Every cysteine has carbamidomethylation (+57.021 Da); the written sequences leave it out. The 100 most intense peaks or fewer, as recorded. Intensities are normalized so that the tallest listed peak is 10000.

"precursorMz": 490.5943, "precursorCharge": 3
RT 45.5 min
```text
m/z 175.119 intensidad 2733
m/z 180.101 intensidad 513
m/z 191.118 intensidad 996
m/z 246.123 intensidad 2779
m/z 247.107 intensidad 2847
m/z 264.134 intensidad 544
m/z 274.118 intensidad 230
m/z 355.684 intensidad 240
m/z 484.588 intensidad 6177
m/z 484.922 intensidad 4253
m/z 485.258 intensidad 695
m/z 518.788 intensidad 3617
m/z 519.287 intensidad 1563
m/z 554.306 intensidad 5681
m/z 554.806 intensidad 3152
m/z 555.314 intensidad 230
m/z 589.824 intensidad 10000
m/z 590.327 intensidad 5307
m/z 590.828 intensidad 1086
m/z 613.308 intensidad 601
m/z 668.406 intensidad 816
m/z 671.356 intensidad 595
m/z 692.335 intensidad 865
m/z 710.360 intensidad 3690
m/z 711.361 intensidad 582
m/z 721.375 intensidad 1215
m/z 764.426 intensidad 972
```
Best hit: QYAAGRIPGSFFR
Match confidence: high
Modified residues: none
Molecular formula: C68H100N20O17
Monoisotopic mass: 1468.7575 Da
Matched intensity: 82%
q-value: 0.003
Measured neutral mass: 1468.761 Da
Residues the ladder does not order: G5-I7, G9-F12
Ion assignments:
175.119	y1
613.308	y5
710.360	y6
355.684	y6++
518.788	y9++
554.306	y10++
589.824	y11++
671.356	y12++
274.118	b2-H2O
264.134	a2
484.588	precursor-H2O+++
484.922	precursor-H2O+++ 13C
485.258	precursor-H2O+++ 13C2
519.287	y9++ 13C
554.806	y10++ 13C
590.327	y11++ 13C
590.828	y11++ 13C2
711.361	y6 13C

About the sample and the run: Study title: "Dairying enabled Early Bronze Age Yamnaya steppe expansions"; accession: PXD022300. Recorded for this sample: organism: Homo sapiens; material: dental calculus (ancient). Protease for the digest: trypsin. For these measurements the instrument was Q Exactive HF.